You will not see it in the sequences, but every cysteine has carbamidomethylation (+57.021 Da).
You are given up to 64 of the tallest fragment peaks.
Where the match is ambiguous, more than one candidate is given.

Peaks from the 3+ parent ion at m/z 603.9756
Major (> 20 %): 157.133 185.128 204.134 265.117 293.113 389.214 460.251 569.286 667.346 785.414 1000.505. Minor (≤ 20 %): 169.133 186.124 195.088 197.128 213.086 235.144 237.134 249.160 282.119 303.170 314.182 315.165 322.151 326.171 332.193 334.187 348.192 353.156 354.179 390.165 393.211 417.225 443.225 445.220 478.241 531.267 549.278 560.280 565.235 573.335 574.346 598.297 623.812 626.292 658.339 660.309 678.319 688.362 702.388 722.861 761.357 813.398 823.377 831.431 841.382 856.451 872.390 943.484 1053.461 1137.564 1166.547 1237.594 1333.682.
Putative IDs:
- ALYEPVHGSAPDIAGQGK [99%]
Modified residues: none | Calculated monoisotopic mass: 1808.9057 Da | Backbone bonds with an ion: 14 of 17 | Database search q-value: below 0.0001 | Protein match: 3-isopropylmalate dehydrogenase (leuB, Q5LWZ5) | Protein's organism: Ruegeria pomeroyi | Neutral mass: 1808.905 Da | Order not fixed by the main ion series: A1-L2, P5-V6, G17-K18
Marked peaks: a2+ (157.133), y12++ (569.286), y11+ (1000.505), y14++ (667.346), b2+ (185.128), y4+ (389.214), y8+ (785.414), y5+ (460.251), internal-YE (293.113), y2+ (204.134), internal-YE-CO (265.117), y6+ (573.335), y12+ (1137.564), y16++ (813.398), y15-H2O++ (722.861), internal-PVH (334.187), internal-PV-CO (169.133), y10+ (943.484), internal-PVHGSA (549.278), internal-HG (195.088), internal-PD (213.086), y9+ (856.451), y7+ (688.362), y8++ (393.211), y12-H2O++ (560.280), y3-NH3+ (315.165), y3+ (332.193), internal-HGSA (353.156), y14-H2O++ (658.339), b12+ (1237.594), internal-YEP (390.165), parent-NH3+++ (598.297), internal-PV (197.128), internal-EPV (326.171), y3-H2O+ (314.182), internal-PVHGS (478.241), y2-H2O+ (186.124), y14+ (1333.682), internal-VH (237.134), b3+ (348.192), internal-HGS (282.119), y5-NH3+ (443.225)

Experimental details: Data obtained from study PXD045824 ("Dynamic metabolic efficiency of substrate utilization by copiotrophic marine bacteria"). The study covers Alteromonas macleodii and Ruegeria pomeroyi DSS-3. Protein extracts, tryptic digest; trap and C18 Reprosil-Gold nanoLC column, 190 min formic acid/acetonitrile gradient; Orbitrap Fusion, orbitrap MS1 at 240000 resolution, data-dependent ion-trap MS/MS, label-free. Sample conditions: strain: DSS-3; material: cells; medium: glucose + acetate. For digestion, trypsin was used. Data acquired on Orbitrap Fusion.